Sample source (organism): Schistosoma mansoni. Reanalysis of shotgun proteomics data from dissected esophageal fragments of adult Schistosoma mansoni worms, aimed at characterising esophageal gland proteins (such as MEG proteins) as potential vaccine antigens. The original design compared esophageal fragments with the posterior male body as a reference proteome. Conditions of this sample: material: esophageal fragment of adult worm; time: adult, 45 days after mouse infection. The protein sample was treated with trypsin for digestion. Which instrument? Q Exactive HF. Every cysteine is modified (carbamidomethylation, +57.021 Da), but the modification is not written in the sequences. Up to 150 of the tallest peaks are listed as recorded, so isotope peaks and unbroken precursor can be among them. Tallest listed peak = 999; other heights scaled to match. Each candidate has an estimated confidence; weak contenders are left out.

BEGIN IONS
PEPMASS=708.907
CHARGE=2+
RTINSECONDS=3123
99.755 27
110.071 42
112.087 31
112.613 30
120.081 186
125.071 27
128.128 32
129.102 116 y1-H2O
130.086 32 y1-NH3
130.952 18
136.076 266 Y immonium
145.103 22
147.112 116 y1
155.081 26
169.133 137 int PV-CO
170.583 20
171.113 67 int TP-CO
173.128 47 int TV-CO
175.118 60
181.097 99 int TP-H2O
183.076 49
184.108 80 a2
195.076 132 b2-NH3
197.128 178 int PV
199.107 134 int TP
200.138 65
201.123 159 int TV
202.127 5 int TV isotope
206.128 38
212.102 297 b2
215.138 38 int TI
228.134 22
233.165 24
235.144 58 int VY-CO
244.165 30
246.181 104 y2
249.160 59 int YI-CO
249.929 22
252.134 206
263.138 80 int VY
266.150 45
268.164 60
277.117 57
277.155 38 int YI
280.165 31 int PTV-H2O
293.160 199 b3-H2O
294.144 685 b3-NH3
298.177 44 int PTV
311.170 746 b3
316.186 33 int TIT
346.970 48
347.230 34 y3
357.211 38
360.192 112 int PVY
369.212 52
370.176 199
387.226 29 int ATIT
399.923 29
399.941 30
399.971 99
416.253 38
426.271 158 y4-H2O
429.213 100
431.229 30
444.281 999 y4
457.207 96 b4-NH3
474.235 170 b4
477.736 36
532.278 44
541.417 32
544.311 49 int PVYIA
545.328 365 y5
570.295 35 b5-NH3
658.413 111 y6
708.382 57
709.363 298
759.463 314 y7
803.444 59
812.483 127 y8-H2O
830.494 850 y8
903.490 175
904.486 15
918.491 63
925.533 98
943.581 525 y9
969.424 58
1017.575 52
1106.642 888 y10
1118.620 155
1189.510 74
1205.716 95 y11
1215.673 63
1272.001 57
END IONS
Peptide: NPVYIATITPTVK
Probability correct: 99%
Chemical formula: C66H109N15O19; Theoretical neutral mass: 1415.8024 Da; Bond coverage: 11 of 12; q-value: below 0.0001; Observed mass: 1415.799 Da; Stretches of unproven order: N1-P2